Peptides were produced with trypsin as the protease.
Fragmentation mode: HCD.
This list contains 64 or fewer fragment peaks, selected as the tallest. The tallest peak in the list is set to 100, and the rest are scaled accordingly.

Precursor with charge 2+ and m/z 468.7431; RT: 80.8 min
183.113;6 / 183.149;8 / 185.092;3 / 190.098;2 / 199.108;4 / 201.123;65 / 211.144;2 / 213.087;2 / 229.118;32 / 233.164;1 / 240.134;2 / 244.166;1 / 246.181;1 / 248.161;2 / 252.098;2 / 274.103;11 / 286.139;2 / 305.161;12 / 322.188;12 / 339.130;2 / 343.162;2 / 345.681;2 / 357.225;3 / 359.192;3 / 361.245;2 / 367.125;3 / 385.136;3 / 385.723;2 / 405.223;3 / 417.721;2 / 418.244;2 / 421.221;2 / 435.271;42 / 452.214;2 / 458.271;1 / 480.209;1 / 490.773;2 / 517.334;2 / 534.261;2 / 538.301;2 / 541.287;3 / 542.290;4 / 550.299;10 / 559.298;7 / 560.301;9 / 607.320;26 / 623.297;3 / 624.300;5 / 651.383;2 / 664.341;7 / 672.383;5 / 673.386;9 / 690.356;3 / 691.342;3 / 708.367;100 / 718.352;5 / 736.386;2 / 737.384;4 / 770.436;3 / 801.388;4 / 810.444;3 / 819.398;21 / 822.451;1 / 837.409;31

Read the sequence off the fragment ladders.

Precursor m/z 468.7431, charge 2+, neutral mass 935.472 Da.

Reading from the C-terminal end, the y series starts at water plus a proton (19.018):
y2 322.188: +303.170 = a gap that fits F + R (order open)
y3 435.271: +113.083 = L/I
y4 550.299: +115.028 = D
y5 607.320: +57.021 = G
y6 708.367: +101.047 = T
y7 837.409: +129.042 = E
Last y -> MH+ (whole peptide): 99.07 = V

The steps fix VETGDL(303.170 Da), where a mass stands for residues that they leave open. L = Leu or Ile.

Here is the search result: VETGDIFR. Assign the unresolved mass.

303.170: FR, 303.170 by calculation
The whole peptide comes to 935.471 Da, against 935.472 measured.

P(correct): 99%
Explained peaks:
| m/z | ion |
|---|---|
| 201.123 | a2+ |
| 229.118 | b2+ |
| 274.103 | int(TGD) |
| 286.139 | int(GDI) |
| 305.161 | y2-NH3+ |
| 322.188 | y2+ |
| 345.681 | y6-H2O++ |
| 418.244 | y3-NH3+ |
| 435.271 | y3+ |
| 550.299 | y4+ |
| 607.320 | y5+ |
| 690.356 | y6-H2O+ |
| 691.342 | y6-NH3+ |
| 708.367 | y6+ |
| 819.398 | y7-H2O+ |
| 837.409 | y7+ |